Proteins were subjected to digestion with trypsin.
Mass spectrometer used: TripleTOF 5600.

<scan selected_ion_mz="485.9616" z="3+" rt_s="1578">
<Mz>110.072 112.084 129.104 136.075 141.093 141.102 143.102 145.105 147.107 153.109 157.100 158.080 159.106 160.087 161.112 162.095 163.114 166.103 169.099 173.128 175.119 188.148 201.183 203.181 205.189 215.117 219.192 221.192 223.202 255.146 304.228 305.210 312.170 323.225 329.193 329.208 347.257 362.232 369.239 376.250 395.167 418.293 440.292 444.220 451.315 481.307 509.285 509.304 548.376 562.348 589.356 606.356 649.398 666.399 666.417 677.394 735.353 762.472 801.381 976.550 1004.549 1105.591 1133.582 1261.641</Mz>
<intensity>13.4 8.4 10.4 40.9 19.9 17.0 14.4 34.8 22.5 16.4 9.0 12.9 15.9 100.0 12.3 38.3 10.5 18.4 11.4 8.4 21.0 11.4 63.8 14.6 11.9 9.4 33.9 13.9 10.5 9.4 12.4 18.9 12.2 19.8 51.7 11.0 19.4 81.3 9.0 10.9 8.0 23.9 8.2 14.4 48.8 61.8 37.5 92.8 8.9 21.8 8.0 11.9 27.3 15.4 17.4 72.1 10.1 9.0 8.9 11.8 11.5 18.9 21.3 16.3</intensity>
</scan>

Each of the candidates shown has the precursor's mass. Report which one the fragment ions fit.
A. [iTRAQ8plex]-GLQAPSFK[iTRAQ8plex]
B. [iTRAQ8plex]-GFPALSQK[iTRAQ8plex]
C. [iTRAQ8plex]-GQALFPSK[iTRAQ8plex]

The peptide is [iTRAQ8plex]-GFPALSQK[iTRAQ8plex] (B). The number of matched b and y ions is 2 for A, 6 for B and 2 for C.

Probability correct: 98%
Ions assigned: y1 = 451.32, y3 = 666.42, b1 = 362.23, b2 = 509.30, b3 = 606.36, b4 = 677.39, y2-17 = 562.35, y4-17 = 762.47, a2 = 481.31, a4 = 649.40